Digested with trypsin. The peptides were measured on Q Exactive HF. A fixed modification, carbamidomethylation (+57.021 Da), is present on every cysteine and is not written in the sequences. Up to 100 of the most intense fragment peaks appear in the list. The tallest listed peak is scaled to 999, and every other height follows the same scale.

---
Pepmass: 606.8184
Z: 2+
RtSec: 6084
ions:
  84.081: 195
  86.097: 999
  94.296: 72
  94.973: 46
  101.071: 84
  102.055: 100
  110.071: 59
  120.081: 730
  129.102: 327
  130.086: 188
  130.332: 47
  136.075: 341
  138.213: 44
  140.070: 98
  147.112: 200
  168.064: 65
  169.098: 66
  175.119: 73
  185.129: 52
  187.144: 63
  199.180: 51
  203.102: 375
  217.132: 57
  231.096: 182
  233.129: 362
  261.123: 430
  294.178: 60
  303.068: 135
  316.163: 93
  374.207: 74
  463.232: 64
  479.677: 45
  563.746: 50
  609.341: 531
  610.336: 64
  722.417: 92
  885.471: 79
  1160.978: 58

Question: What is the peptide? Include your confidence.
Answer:
  TEPYIPAFFK	near certain

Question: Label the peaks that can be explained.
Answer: 147.112 (y1+) | 294.178 (y2+) | 609.341 (y5+) | 722.417 (y6+) | 885.471 (y7+) | 231.096 (b2+) | 129.102 (y1-H2O+) | 130.086 (y1-NH3+) | 203.102 (a2+) | 169.098 (int. PA) | 233.129 (int. PY-CO) | 261.123 (int. PY) | 316.163 (int. PAF) | 374.207 (int. PYI) | 463.232 (int. PAFF) | 84.081 (K-NH3 immonium) | 86.097 (L/I immonium) | 102.055 (E immonium) | 120.081 (F immonium) | 136.075 (Y immonium) | 610.336 (y5+ isotope)

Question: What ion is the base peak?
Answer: Ion: L/I immonium. m/z: 86.097. Corresponds to the immonium ion of leucine or isoleucine.